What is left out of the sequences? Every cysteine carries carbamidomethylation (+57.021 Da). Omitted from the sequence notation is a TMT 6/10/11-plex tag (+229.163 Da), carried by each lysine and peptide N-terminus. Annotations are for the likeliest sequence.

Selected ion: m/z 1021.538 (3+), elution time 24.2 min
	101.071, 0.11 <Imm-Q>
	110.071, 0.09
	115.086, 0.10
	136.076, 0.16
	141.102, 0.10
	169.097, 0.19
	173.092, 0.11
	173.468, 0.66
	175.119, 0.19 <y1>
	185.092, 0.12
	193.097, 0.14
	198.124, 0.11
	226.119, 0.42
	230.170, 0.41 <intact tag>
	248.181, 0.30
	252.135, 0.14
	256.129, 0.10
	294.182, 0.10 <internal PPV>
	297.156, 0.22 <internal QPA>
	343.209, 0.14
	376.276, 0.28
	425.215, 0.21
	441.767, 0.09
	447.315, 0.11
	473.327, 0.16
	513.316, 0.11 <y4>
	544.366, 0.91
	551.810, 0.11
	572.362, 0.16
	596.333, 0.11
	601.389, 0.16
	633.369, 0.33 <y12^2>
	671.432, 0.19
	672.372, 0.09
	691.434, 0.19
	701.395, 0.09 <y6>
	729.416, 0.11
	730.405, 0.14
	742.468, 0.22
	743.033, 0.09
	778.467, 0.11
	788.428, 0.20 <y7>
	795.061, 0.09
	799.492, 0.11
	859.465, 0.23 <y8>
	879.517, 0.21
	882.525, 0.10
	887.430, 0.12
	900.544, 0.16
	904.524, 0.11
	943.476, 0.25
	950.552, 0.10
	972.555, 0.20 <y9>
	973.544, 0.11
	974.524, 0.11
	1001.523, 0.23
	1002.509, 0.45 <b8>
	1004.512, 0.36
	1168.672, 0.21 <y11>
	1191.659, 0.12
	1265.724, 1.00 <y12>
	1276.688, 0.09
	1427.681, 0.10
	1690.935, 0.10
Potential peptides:
1. N(deam)ASQVSGQPATTPQAQ(deam)PPVIASSTPLQR [speculative]
2. N(deam)ASQVSGQPATTPQ(deam)AQPPVIASSTPLQR [speculative]
3. N(deam)ASQVSGQPATTPQAQPPVIASSTPLQR with an M+1 precursor [speculative]

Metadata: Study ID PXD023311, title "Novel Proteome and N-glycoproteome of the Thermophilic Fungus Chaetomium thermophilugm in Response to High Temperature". The biological material was derived from Thermochaetoides thermophila. Sample conditions: strain: CGMCC 3.17990; material: mycelium; medium: CCM medium; time: 3 days growth; temperature: 30, 50 and 55 °C mixed in one TMT set; fraction: 4. The peptides result from digestion with trypsin. Instrument used: Q Exactive Plus. Fragmentation used: HCD.